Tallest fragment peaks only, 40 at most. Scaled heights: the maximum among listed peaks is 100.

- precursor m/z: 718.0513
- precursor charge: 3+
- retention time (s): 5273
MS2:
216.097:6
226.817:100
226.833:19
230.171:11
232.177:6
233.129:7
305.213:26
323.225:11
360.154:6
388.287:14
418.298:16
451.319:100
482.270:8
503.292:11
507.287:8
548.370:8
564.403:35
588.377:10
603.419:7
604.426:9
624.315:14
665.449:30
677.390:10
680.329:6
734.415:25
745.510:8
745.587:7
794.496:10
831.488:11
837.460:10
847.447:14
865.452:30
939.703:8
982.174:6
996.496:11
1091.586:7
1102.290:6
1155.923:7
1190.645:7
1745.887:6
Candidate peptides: {"(tmtpro)-W(ox)LGGMMTNFETIK(tmtpro)": 0.90}
Modified residues: a TMTpro tag on the N-terminus, oxidation on W1 and a TMTpro tag on K13; Elemental formula: C85[13C]14H156N18[15N]4O26S2; Calculated monoisotopic mass: 2151.1354 Da; Bond coverage: 9 of 12; Protein: Small ribosomal subunit protein uS2 (rpsB, Q6MGY6); Protein's organism: Bdellovibrio bacteriovorus; Observed mass: 2151.132 Da
Fragment ions: 216.097 [internal TN] | 305.213 [whole tag] | 451.319 [y1] | 507.287 [b1] | 564.403 [y2] | 665.449 [y3] | 677.390 [b3] | 734.415 [b4] | 794.496 [y4] | 837.460 [a5] | 847.447 [b5-H2O] | 865.452 [b5] | 996.496 [b6]

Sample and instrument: Protease used: trypsin. Instrument for these spectra: Orbitrap Fusion Lumos.